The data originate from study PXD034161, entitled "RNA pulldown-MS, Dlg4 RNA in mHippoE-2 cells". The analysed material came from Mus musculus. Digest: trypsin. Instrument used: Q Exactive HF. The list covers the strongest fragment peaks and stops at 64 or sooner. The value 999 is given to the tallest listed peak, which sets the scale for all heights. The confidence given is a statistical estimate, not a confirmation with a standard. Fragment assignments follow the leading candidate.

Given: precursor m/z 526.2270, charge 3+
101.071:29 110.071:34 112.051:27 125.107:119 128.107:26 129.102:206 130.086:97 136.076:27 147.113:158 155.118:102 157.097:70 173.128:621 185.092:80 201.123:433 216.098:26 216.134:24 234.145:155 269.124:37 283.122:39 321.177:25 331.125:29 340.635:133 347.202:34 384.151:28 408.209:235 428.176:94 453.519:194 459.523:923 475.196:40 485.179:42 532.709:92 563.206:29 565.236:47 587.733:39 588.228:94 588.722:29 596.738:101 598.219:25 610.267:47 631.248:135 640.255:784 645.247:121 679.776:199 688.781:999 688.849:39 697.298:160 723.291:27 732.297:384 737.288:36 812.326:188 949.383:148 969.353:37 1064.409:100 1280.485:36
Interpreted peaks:
ion	m/z
Q immonium	101.07
H immonium	110.07
y1-H2O+	129.10
y1-NH3+	130.09
y1+	147.11
int(SP-CO)	157.10
a2+	173.13
int(SP)	185.09
b2+	201.12
int(SQ)	216.10
y2-H2O+	216.13
y2+	234.15
y3+	321.18
int(SQD)	331.13
y4+	408.21
int(PSQD)	428.18
y13+++	459.52
y9++	475.20
y10++	532.71
int(PSQDH)	565.24
y11-H2O++	587.73
y11-NH3++	588.23
y11++	596.74
y6+	610.27
y12-H2O++	631.25
y12++	640.26
y13-H2O++	679.78
y13++	688.78
y7+	697.30
y14-H2O++	723.29
y14++	732.30
y8+	812.33
y9+	949.38
y10+	1064.41
Sequences that fit:
1. LSPSQDHDSSDSSSK (secure)
Modifications: none
Monoisotopic mass: 1575.6649 Da
Share of listed intensity explained: 85%
Cleavages seen: 13 of 14
Protein match: Striated muscle-specific serine/threonine-protein kinase (Speg, Q62407)
Order taken from the database: S10-D11